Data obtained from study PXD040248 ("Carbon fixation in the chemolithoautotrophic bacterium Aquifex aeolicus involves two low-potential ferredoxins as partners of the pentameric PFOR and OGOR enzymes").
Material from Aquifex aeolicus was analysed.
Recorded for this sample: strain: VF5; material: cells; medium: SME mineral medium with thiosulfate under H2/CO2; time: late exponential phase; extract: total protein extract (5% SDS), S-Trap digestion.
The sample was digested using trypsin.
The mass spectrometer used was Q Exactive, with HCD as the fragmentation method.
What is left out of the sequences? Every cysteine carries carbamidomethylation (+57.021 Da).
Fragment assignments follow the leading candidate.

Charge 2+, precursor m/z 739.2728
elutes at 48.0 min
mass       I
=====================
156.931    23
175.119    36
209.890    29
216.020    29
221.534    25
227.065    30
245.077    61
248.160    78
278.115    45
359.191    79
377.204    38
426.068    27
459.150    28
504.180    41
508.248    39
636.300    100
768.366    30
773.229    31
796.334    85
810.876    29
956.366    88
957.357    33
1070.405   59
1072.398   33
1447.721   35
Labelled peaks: y2 +TK 248.160, y3 +E 377.204, y4 +M 508.248, y6 +GA 636.300, y7 +C 796.334, y8 +C 956.366, y9 +N 1070.405, b2 +ED 245.077, y3-H2O 359.191, b2-H2O 227.065, b4-H2O 504.180, internal YN 278.115
Assignment: EDYNCCGAMETK
How sure: 0.99
Mods: only the fixed ones
Bond coverage: 8 of 11
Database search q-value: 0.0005
Protein: Heterodisulfide reductase subunit B (hdrB, O66718)
Protein positions: 53-64
Protein's organism: Aquifex aeolicus
Neutral mass: 1476.531 Da
Cleavage: one end was not made by the enzyme